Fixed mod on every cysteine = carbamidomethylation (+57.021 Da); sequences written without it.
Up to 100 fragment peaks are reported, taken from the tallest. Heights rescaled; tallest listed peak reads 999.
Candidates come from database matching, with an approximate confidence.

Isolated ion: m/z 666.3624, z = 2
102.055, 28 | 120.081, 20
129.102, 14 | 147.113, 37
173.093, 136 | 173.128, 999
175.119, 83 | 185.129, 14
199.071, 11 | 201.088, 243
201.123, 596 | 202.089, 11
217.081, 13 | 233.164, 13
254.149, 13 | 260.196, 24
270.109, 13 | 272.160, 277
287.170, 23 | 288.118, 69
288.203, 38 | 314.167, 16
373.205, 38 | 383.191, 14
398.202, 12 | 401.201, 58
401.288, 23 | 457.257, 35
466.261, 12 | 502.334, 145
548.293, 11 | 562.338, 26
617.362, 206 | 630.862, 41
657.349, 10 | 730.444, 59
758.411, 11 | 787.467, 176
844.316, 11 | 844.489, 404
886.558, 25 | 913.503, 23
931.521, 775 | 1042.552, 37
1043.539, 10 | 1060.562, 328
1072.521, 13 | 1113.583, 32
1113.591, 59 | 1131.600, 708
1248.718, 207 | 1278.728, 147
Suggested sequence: SIAESGGIDTLLR [0.99]
PTMs: none; Theoretical neutral mass: 1330.7092 Da; Mass error: +0.8 ppm; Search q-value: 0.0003; Precursor neutral mass: 1330.710 Da
Ion assignments: a2+ = 173.128; y9+ = 931.521; y11+ = 1131.600; b2+ = 201.123; y8+ = 844.489; y10+ = 1060.562; b3+ = 272.160; internal AE = 201.088; y5+ = 617.362; y7+ = 787.467; y4+ = 502.334; internal AE-CO = 173.093; y1+ = 175.119; internal AES = 288.118; y6+ = 730.444; y11-H2O+ = 1113.591; b4+ = 401.201; a4+ = 373.205; y2+ = 288.203; y10-H2O+ = 1042.552; y9-H2O++ = 457.257; Imm-E = 102.055; y3+ = 401.288; y9-H2O+ = 913.503; b4-H2O+ = 383.191; internal IA = 185.129; internal AES-H2O = 270.109; internal ES = 217.081; b3-H2O+ = 254.149; y9++ = 466.261; internal ES-H2O = 199.071; internal AE isotope = 202.089; y10-NH3+ = 1043.539

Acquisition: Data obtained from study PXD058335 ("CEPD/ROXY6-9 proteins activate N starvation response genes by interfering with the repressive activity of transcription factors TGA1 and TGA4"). Taxonomy: Arabidopsis thaliana. Roots labeled with 150 µM biotin for 1 h; streptavidin bead enrichment of biotinylated proteins, SDS-PAGE in-gel trypsin digest, C18 StageTip cleanup; nanoLC-MS/MS on Q Exactive HF, DDA top10 HCD. Recorded for this sample: strain: Col-0; material: root; treatment: biotin 150 µM, 1 h; extract: streptavidin pull-down of biotinylated proteins. The proteins underwent trypsin digestion. Note that the instrument was Q Exactive HF. Fragment peaks have been charge-reduced to 1+ wherever their charge could be determined.